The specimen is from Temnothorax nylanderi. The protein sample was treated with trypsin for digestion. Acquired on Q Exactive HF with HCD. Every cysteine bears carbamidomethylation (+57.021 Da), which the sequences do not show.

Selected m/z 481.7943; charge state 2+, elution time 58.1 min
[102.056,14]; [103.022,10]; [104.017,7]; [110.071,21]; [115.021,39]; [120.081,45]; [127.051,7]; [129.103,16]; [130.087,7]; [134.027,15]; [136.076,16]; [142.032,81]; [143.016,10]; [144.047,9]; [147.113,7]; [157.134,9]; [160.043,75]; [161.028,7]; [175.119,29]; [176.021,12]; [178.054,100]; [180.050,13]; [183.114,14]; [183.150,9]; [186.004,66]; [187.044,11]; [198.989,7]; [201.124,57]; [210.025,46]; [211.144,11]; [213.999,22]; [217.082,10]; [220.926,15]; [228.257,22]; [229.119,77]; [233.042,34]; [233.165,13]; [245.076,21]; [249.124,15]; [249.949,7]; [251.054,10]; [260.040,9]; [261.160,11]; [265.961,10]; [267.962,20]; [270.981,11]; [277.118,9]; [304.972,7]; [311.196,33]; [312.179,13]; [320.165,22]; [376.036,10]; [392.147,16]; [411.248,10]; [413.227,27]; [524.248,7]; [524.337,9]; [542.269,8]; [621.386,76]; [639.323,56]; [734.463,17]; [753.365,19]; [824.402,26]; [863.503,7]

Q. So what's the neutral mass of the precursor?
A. The m/z less the proton mass (1.00728), all multiplied by 2, is 961.574 Da.

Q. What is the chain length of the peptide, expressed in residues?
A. 8 residues long.

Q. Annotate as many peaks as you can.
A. 175.119 -> y1, 312.179 -> y2, 411.248 -> y3, 524.337 -> y4, 621.386 -> y5, 311.196 -> y5++, 734.463 -> y6, 863.503 -> y7, 229.119 -> b2, 201.124 -> a2, 102.056 -> imm. E, 110.071 -> imm. H

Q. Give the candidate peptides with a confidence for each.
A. VELPIVHR
How sure: almost certain, 99%
Could also be: none
Apparently also in the isolation window: LDEFLANPETHR/3 at m/z 481.24, with 413.227 -> y3, 542.269 -> y4, 639.323 -> y5, 753.365 -> y6, 824.402 -> y7